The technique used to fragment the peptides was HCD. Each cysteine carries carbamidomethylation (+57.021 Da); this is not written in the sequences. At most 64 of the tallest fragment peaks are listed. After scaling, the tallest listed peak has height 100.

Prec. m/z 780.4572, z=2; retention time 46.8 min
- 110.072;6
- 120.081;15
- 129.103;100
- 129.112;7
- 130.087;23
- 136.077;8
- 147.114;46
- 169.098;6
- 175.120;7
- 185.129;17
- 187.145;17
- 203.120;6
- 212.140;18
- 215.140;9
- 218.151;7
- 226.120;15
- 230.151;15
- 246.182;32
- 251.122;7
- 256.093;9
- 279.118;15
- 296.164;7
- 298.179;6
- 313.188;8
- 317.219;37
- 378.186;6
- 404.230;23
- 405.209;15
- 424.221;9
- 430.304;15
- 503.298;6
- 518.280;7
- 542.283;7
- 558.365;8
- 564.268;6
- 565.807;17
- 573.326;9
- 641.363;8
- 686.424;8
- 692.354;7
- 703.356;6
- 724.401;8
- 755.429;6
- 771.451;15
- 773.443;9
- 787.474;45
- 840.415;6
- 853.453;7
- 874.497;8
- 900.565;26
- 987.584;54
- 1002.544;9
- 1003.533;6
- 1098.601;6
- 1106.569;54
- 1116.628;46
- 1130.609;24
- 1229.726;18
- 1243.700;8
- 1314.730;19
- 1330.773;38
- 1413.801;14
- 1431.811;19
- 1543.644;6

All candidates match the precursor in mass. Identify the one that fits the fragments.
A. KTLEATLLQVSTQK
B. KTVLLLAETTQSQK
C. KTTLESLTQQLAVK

C, peptide KTTLESLTQQLAVK. Matches (b and y ions) = 5 for A, 6 for B and 23 for C.

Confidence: confident
Labelled peaks: {"y1-H2O": 129.103, "y9": 987.584, "y1": 147.114, "y10": 1116.628, "y7": 787.474, "y12": 1330.773, "y3": 317.219, "y2": 246.182, "y8": 900.565, "b10": 1130.609, "y1-NH3": 130.087, "b12": 1314.730, "y13": 1431.811, "b2-H2O": 212.140, "y11": 1229.726, "int(LA)": 185.129, "b10(2+)": 565.807, "int(TL-CO)": 187.145, "parent-H2O(2+)": 771.451, "y4": 430.304, "b2": 230.151, "b13": 1413.801, "b5": 573.326, "b7": 773.443, "int(TL)": 215.140, "b9": 1002.544, "y6": 686.424, "b3-H2O": 313.188, "b8": 874.497, "b11": 1243.700, "y5": 558.365, "b7-H2O": 755.429}